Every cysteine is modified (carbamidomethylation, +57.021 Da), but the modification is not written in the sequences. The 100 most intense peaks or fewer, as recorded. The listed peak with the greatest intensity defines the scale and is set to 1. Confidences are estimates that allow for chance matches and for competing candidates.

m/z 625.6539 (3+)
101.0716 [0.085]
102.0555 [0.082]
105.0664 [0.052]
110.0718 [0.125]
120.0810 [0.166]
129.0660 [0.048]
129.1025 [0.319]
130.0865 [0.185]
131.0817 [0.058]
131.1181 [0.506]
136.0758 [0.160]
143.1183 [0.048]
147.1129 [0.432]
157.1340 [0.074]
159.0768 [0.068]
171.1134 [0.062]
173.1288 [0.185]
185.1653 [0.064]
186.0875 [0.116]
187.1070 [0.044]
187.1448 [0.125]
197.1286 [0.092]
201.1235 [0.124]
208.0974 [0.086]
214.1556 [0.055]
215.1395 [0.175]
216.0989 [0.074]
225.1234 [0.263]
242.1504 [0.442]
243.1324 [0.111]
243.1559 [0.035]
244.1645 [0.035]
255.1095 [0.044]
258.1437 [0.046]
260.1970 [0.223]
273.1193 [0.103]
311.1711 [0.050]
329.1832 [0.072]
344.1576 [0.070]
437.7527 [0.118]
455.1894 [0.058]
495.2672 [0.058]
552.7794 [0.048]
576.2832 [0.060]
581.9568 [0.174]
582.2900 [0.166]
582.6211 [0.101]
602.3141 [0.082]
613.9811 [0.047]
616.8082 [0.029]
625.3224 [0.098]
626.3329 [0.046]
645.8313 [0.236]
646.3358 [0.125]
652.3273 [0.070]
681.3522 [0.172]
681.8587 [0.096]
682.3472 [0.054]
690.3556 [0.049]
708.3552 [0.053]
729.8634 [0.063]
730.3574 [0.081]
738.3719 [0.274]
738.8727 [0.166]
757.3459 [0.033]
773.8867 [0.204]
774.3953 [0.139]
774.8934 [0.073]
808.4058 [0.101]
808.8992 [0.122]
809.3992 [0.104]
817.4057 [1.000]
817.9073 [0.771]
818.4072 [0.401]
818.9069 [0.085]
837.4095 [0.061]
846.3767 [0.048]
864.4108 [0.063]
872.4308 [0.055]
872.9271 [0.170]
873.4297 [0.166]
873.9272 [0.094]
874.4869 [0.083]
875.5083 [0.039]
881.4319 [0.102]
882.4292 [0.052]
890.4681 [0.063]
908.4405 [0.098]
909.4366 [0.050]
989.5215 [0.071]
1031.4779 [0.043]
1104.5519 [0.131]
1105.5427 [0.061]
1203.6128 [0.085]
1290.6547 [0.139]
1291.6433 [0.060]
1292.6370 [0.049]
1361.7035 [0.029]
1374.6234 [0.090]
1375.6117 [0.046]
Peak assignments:
817.4057,y15(2+)
817.9073,y15(2+) 13C
242.1504,b2
147.1129,y1
818.4072,y15(2+) 13C2
129.1025,y1-18
738.3719,y13(2+)
225.1234,b2-17
645.8313,y11(2+)
260.1970,y2
773.8867,y14(2+)
130.0865,y1-17
215.1395,int LE-28
681.3522,y12(2+)
872.9271,y16-17(2+)
738.8727,y13(2+) 13C
873.4297,y16-17(2+) 13C
1290.6547,y11
774.3953,y14(2+) 13C
1104.5519,y9
646.3358,y11(2+) 13C
808.8992,y15-17(2+)
437.7527,y7(2+)
186.0875,int AN
243.1324,int LE
809.3992,y15-17(2+) 13C
273.1193,int SAN
881.4319,y16(2+)
808.4058,y15-18(2+)
681.8587,y12(2+) 13C
873.9272,y16-17(2+) 13C2
1203.6128,y10
818.9069,y15(2+) 13C3
101.0716,imm Q
602.3141,y10(2+)
102.0555,imm E
216.0989,int QS
774.8934,y14(2+) 13C2
329.1832,b3
989.5215,y8
344.1576,int SANA
159.0768,int SA
729.8634,y13-17(2+)
131.0817,int SA-28
495.2672,y8(2+)
214.1556,a2
872.4308,y16-18(2+)
311.1711,b3-18
552.7794,y9(2+)
258.1437,int ASV
255.1095,int SAN-18
187.1070,int SV
243.1559,b2 13C
1361.7035,y12
Peptide call: LQSANASVDDSRLEELK
Conf.: 0.99
PTMs: none
Elemental formula: C77H131N23O31
Species: Homo sapiens
Neutral mass: 1873.940 Da
Order not shown by the fragments: S11-E15

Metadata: Taxonomy: Homo sapiens. Sample details: method: Q Exactive, LC-MS/MS. Ions fragmented via HCD.